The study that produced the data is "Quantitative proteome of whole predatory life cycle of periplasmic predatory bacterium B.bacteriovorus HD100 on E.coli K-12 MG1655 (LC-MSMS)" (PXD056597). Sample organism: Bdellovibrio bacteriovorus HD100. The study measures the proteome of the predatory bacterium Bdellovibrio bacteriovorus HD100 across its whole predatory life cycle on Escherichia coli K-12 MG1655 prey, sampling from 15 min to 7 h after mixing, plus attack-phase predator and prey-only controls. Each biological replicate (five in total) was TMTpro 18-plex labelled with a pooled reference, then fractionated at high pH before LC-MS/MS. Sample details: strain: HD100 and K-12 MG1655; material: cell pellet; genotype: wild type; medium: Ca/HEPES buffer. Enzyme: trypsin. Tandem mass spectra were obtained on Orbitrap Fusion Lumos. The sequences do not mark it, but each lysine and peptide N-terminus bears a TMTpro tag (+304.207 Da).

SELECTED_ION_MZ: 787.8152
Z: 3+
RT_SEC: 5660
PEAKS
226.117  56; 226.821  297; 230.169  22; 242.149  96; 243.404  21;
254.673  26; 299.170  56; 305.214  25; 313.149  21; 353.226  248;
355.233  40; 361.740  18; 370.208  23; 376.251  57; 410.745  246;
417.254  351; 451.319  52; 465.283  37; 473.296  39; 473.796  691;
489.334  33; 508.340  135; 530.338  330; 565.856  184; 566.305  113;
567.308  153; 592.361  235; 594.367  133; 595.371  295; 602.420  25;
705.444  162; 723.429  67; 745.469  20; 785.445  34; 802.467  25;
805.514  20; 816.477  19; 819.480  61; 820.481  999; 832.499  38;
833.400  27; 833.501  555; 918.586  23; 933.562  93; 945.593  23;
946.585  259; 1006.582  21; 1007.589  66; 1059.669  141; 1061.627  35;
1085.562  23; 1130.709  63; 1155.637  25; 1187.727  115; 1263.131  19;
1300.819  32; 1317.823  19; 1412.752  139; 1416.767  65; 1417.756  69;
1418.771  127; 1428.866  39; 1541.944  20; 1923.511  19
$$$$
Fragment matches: y1 451.32, y2 508.34, y2++ 254.67, y3 595.37, y4 723.43, y5 820.48, y5++ 410.75, y6 933.56, y7 1061.63, b3 592.36, b4 705.44, b5 833.50, b6 946.59, b7 1059.67, b8 1130.71, b9 1187.73, b10 1300.82, b11 1428.87, b12 1541.94, y5-H2O 802.47, b5-NH3 816.48, a6 918.59, internal PQ 226.12, internal LQ 242.15, internal GLQ 299.17, internal PQS 313.15, internal LLQ 355.23, internal AGLQ 370.21, whole tag 305.21
Peptide call: SSLLQILAGLQIPQSGK
P(correct): 0.99
Alternatives: n/a
Modifications: only the fixed ones; Molecular formula: C94[13C]14H187N23[15N]4O30; Calculated mass: 2360.4288 Da; Precursor mass error: -2.1 ppm; Cleavages seen: 14 of 16; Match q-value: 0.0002; Taxon: Bdellovibrio bacteriovorus